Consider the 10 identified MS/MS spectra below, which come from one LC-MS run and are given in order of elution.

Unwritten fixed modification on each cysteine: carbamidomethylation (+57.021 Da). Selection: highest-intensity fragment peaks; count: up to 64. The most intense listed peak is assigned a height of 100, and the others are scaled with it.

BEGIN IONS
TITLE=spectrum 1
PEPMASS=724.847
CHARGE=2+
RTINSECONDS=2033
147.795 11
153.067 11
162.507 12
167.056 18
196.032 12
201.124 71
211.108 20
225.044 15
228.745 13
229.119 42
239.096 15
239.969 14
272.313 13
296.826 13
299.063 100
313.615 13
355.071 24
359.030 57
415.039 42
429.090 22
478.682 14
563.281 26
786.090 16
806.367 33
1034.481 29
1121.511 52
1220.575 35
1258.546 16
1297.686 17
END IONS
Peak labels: 563.28 is y5, 806.37 is y7 +NE, 1034.48 is y9 +DL, 1121.51 is y10 +S, 1220.58 is y11 +V, 229.12 is b2 +EV, 211.11 is b2-H2O, 201.12 is a2
Rank 1: EVVSDLNESNNTK
P(correct): 90%
Intensity explained: 40%; Bonds covered: 5 of 12; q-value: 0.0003; Neutral mass: 1447.679 Da; Order not shown by the fragments: E1-V2, D5-L6, N7-E8, S9-K13

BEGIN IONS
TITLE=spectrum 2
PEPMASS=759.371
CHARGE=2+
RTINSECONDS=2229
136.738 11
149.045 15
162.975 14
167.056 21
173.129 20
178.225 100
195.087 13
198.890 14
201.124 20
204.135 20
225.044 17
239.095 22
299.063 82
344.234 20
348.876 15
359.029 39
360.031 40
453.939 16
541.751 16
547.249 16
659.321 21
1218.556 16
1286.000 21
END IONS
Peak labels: 204.14 is y2 +GK, 547.25 is y5 +NND, 1218.56 is y11, 659.32 is y12++ +V, 201.12 is b2 +SI, 173.13 is a2
Rank 1: SIVSYNHLGNNDGK
P(correct): 90%
Intensity explained: 19%; Bonds covered: 4 of 13; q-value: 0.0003; Neutral mass: 1516.727 Da; Order not shown by the fragments: S1-I2, S4-G9, N10-D12, G13-K14

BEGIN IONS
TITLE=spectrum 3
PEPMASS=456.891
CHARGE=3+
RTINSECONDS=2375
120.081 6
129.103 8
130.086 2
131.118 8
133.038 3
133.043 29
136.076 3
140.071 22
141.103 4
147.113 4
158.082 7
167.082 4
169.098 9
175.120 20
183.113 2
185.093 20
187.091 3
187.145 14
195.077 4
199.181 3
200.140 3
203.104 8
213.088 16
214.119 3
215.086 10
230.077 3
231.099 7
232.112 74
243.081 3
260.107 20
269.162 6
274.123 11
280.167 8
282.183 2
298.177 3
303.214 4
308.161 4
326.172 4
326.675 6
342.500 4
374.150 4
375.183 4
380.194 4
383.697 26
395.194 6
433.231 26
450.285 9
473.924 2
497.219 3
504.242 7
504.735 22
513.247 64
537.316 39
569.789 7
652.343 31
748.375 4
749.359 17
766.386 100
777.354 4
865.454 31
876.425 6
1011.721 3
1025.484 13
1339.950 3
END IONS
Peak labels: 175.12 is y1 +R, 303.21 is y2 +K, 450.29 is y3 +F, 537.32 is y4 +S, 269.16 is y4++, 652.34 is y5 +D, 326.68 is y5++, 766.39 is y6 +N, 383.70 is y6++, 865.45 is y7 +V, 433.23 is y7++, 1025.48 is y8 +C, 513.25 is y8++, 342.50 is y8+++, 569.79 is y9++ +I, 380.19 is y9+++, 231.10 is b2 +ET, 748.38 is y6-H2O, 749.36 is y6-NH3, 375.18 is y6-NH3++, 504.24 is y8-H2O++, 504.74 is y8-NH3++, 213.09 is b2-H2O, 326.17 is b3-H2O, 203.10 is a2, 214.12 is int(VN), 230.08 is int(ND), 232.11 is int(CV-CO), 260.11 is int(CV), 274.12 is int(IC), 374.15 is int(CVN), 120.08 is immonium F, 133.04 is immonium C(cam)
Rank 1: ETICVNDSFKR
P(correct): 99%
Intensity explained: 78%; Bonds covered: 9 of 10; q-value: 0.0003; Neutral mass: 1367.651 Da; Order not shown by the fragments: E1-T2

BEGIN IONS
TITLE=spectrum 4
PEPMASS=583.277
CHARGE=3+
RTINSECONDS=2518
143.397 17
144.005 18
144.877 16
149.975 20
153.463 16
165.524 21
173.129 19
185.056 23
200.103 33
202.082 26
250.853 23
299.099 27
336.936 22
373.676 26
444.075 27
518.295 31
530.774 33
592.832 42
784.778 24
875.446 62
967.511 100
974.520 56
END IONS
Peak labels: 518.30 is y4, 875.45 is y7 +EID, 974.52 is y8 +V, 592.83 is y10++ +PI, 202.08 is b2 +SN, 185.06 is b2-NH3, 299.10 is b3-H2O
Rank 1: SNDCSPIVEIDKENK
P(correct): 90%
Intensity explained: 39%; Bonds covered: 5 of 14; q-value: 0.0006; Neutral mass: 1746.809 Da; Order not shown by the fragments: S1-N2, D3-S5, P6-I7, E9-D11, K12-K15

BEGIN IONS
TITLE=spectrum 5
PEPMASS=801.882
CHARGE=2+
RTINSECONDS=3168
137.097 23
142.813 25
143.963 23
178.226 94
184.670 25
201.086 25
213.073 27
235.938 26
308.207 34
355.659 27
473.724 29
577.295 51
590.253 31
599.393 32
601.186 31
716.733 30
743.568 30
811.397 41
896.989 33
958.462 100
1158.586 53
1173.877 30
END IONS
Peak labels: 577.30 is y7, 811.40 is y9 +AY, 958.46 is y10 +F, 1158.59 is y12 +TV
Rank 1: GINCTVFAYGATGSGK
P(correct): 90%
Intensity explained: 30%; Bonds covered: 4 of 15; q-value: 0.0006; Neutral mass: 1601.749 Da; Order not shown by the fragments: G1-C4, T5-V6, A8-Y9, G10-K16

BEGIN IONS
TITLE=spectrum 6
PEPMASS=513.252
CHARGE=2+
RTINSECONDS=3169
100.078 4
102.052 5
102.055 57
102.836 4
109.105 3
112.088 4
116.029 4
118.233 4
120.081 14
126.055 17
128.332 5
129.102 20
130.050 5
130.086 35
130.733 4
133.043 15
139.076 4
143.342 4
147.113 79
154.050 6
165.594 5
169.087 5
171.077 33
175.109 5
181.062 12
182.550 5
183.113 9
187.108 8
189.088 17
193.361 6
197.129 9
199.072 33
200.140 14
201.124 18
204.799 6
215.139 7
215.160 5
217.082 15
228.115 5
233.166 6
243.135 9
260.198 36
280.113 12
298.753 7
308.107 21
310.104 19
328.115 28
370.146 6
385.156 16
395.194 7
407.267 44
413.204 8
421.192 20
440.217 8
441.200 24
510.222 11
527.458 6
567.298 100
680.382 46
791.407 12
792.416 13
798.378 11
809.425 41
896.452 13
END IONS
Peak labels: 147.11 is y1 +K, 260.20 is y2 +I, 407.27 is y3 +F, 567.30 is y4 +C, 680.38 is y5 +L, 809.43 is y6 +E, 896.45 is y7 +S, 217.08 is b2 +ES, 129.10 is y1-H2O, 130.09 is y1-NH3, 791.41 is y6-H2O, 440.22 is y7-NH3++, 199.07 is b2-H2O, 328.12 is b3-H2O, 441.20 is b4-H2O, 102.06 is a1, 189.09 is a2, 215.14 is int(EL-CO), 243.14 is int(EL), 280.11 is int(CF-CO), 308.11 is int(CF), 421.19 is int(LCF), 120.08 is immonium F, 133.04 is immonium C(cam)
Rank 1: ESELCFIK
P(correct): 99%
Intensity explained: 68%; Bonds covered: 7 of 7; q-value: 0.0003; Neutral mass: 1024.489 Da; Order not shown by the fragments: none

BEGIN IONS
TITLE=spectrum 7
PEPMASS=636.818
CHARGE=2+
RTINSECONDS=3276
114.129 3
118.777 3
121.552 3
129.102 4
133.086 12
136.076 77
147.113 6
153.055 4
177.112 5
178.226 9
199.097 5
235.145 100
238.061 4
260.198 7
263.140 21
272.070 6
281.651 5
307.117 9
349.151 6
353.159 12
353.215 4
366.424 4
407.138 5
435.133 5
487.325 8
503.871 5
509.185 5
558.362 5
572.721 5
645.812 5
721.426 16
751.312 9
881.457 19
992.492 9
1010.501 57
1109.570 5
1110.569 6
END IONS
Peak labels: 147.11 is y1 +K, 260.20 is y2 +L, 487.33 is y4 +NI, 558.36 is y5 +A, 721.43 is y6 +Y, 881.46 is y7 +C, 1010.50 is y8 +E, 1109.57 is y9 +V, 263.14 is b2 +YV, 129.10 is y1-H2O, 992.49 is y8-H2O, 235.15 is a2, 349.15 is int(YAN), 509.19 is int(CYAN), 136.08 is immonium Y, 1110.57 is y9 isotope
Rank 1: YVECYANILK
P(correct): 99%
Intensity explained: 75%; Bonds covered: 8 of 9; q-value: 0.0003; Neutral mass: 1271.621 Da; Order not shown by the fragments: N7-I8

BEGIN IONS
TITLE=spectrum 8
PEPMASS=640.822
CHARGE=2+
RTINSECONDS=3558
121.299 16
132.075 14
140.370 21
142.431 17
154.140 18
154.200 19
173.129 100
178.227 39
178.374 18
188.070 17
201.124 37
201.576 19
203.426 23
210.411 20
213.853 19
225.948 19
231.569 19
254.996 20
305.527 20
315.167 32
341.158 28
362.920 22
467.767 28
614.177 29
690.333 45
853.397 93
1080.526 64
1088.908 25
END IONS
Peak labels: 690.33 is y6, 853.40 is y7 +Y, 1080.53 is y9 +NL, 201.12 is b2 +SL, 315.17 is b3 +N, 173.13 is a2
Rank 1: SLNLYEDLEGK
P(correct): 90%
Intensity explained: 44%; Bonds covered: 4 of 10; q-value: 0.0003; Neutral mass: 1279.629 Da; Order not shown by the fragments: S1-L2, E6-K11

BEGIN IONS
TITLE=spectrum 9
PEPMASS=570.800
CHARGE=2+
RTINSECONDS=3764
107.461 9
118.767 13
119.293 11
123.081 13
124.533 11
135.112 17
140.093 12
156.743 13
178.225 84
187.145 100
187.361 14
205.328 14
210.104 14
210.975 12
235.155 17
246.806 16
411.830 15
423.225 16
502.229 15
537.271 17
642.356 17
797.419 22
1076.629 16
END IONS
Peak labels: 423.23 is y3 +FEK, 537.27 is y4 +N, 797.42 is y6 +FI, 187.15 is a2
Rank 1: TIEFINFEK
P(correct): 90%
Intensity explained: 32%; Bonds covered: 3 of 8; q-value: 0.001; Neutral mass: 1139.585 Da; Order not shown by the fragments: T1-E3, F4-I5, F7-K9

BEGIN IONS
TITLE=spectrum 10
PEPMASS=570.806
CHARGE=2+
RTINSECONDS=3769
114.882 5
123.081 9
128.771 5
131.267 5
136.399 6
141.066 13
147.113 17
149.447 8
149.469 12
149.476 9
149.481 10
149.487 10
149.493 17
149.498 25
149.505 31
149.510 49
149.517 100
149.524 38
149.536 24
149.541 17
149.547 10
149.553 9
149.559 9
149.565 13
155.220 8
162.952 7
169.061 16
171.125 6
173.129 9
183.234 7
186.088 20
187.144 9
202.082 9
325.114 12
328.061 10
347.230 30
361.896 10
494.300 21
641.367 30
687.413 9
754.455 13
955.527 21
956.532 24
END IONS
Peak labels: 147.11 is y1 +K, 347.23 is y3 +SL, 494.30 is y4 +F, 641.37 is y5 +F, 754.46 is y6 +I, 955.53 is y8 +SN, 186.09 is b2 +AN, 169.06 is b2-NH3, 956.53 is y8 isotope
Rank 1: ANSNIFFSLK
P(correct): 99%
Intensity explained: 27%; Bonds covered: 6 of 9; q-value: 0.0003; Neutral mass: 1139.597 Da; Order not shown by the fragments: A1-N2, S3-N4, S8-L9

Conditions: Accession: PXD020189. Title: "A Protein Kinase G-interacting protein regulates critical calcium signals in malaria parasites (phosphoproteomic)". The sample was sourced from Plasmodium berghei ANKA. The study examines how the cGMP-dependent protein kinase PKG controls calcium signals in malaria parasites through its partner protein ICM1. Phosphoproteomic analysis in Plasmodium berghei gametocytes maps a densely phosphorylated ICM1 region whose phosphorylation depends on PKG activity. Proteins separated by SDS-PAGE, 180-220 kDa band excised, in-gel trypsin digestion, TiO2 then Fe-NTA phosphopeptide enrichment; nanoLC C18 90 min gradient, Orbitrap Fusion Lumos DDA with HCD. Conditions of this sample: strain: ANKA. enzyme=trypsin. The instrument was Orbitrap Fusion Lumos.